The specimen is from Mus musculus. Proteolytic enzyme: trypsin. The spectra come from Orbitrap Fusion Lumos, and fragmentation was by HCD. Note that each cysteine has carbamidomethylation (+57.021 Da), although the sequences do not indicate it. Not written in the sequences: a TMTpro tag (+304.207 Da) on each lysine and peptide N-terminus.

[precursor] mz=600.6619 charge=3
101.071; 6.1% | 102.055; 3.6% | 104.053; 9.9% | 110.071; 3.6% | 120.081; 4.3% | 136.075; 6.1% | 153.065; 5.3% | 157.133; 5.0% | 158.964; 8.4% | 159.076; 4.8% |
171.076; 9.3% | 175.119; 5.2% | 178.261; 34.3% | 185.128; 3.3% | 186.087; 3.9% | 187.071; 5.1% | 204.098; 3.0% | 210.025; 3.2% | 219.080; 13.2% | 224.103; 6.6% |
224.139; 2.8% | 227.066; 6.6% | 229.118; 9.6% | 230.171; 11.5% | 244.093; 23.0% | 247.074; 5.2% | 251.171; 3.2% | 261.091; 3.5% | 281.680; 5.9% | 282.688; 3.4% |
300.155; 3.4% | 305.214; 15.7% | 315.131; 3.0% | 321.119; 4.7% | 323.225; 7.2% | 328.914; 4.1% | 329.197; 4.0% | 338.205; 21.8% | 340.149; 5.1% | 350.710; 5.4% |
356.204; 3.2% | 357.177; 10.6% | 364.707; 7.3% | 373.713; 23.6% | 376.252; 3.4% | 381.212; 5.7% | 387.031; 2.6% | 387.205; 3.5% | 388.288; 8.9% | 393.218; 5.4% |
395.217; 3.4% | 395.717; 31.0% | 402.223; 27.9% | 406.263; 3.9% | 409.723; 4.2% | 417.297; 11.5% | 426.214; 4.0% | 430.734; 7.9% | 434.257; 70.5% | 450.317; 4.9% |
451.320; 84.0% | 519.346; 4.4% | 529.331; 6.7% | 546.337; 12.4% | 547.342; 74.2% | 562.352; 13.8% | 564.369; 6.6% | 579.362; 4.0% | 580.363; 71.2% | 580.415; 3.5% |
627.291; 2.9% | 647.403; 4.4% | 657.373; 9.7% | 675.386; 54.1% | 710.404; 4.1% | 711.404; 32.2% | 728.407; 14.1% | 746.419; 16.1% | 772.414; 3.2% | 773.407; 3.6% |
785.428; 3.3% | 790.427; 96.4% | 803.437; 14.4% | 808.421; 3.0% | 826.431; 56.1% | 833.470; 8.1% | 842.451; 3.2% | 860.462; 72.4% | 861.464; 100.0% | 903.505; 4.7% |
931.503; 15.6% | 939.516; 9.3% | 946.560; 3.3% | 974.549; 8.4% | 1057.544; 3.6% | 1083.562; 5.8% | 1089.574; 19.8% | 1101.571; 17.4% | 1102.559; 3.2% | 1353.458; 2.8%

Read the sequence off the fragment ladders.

The neutral mass is 1798.964 Da for the 3+ precursor at m/z 600.6619.

We read the y series from the C-terminus, starting from water plus a proton (19.018):
y1 451.320: +432.302 = K(+304.21)
y2 580.363: +129.043 = E
y3 711.404: +131.041 = M
y4 826.431: +115.027 = D
y5 939.516: +113.085 = L/I
Step from the final y ion to the whole peptide (MH+): 860.46 = unidentified residues

b series | from N-terminus | start H+ (1.007):
b1 434.257: +433.250 = a gap consistent with E, after taking off the terminal +304.21
b2 547.342: +113.085 = L/I
b4 790.427: +243.085 = possibly D + Q, or E + N, or G + W (order not shown)
b5 861.464: +71.037 = A
b6 974.549: +113.085 = L/I
b7 1089.574: +115.025 = D
Whole peptide (MH+, less water) minus the last b ion: 692.39 = unidentified residues

Combined: {433.250}L{243.085}ALDMEK. These steps give only the mass of each gap. Read L as L or I.

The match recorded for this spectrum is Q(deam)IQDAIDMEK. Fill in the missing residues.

433.250: (tmtpro)-Q(deam), 433.250 by calculation
243.085: QD, 243.086 by calculation
Calculated mass 1798.963 Da; observed 1798.964 Da.

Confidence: 99%
Assigned peaks:
101.071,immonium Q
102.055,immonium E
104.053,immonium M
157.133,AI-CO internal
159.076,DA-CO internal
185.128,AI internal
187.071,DA internal
219.080,DM-CO internal
229.118,ID internal
244.093,QD internal
247.074,DM internal
261.091,ME internal
281.680,y(2)-H2O²⁺
300.155,DAI internal
305.214,whole tag
315.131,QDA internal
356.204,y(3)²⁺
357.177,IQD internal
406.263,a(1)
434.257,b(1)
451.320,y(1)
519.346,a(2)
529.331,b(2)-H2O
547.342,b(2)
562.352,y(2)-H2O
580.363,y(2)
647.403,a(3)
711.404,y(3)
772.414,b(4)-H2O
773.407,b(4)-NH3
790.427,b(4)
808.421,y(4)-H2O
826.431,y(4)
833.470,a(5)
861.464,b(5)
939.516,y(5)
974.549,b(6)
1089.574,b(7)